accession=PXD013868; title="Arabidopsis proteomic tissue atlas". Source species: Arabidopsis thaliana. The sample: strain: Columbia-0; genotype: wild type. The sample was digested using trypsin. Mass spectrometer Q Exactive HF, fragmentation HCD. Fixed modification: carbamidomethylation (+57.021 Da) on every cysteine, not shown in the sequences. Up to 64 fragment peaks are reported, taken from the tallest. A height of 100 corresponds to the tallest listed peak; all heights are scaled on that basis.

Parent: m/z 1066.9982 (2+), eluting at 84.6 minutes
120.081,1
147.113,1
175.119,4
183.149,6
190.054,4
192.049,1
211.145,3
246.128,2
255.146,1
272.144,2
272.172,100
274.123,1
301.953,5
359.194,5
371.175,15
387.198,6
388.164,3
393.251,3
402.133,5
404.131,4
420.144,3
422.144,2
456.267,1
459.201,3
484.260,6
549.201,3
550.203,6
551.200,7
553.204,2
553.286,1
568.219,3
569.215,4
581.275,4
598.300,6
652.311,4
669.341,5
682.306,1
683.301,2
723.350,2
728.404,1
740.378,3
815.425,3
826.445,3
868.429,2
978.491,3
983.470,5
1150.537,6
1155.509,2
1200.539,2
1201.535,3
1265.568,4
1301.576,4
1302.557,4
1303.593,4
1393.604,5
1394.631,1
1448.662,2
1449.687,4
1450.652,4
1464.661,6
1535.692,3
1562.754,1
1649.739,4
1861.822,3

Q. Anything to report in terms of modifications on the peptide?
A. None to report.

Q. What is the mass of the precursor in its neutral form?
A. Neutral mass: 2131.982 Da; formula: (m/z − 1.00728) × 2.

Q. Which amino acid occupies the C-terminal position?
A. R, arginine.

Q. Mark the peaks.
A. 175.119 -> y1, 183.149 -> a2, 211.145 -> b2, 246.128 -> int(IC-CO), 255.146 -> y2-NH3, 272.172 -> y2, 274.123 -> int(IC), 371.175 -> b3, 387.198 -> y3, 388.164 -> int(CLN), 456.267 -> a4, 459.201 -> int(CLNA), 484.260 -> b4, 581.275 -> b5-NH3, 598.300 -> b5, 652.311 -> b6-NH3, 669.341 -> b6, 723.350 -> b7-NH3, 728.404 -> y6, 740.378 -> b7, 815.425 -> y7, 868.429 -> b8, 978.491 -> y8, 983.470 -> b9, 1150.537 -> y10, 1155.509 -> b11, 1265.568 -> y11, 1393.604 -> y12, 1464.661 -> y13, 1535.692 -> y14, 1649.739 -> y15, 1861.822 -> b17

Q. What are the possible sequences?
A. PICLNAAQDGDYSELVDPR, 99%

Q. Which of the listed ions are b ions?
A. b2, b3, b4, b5, b6, b7, b8, b9, b11 and b17.

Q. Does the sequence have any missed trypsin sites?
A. None were missed.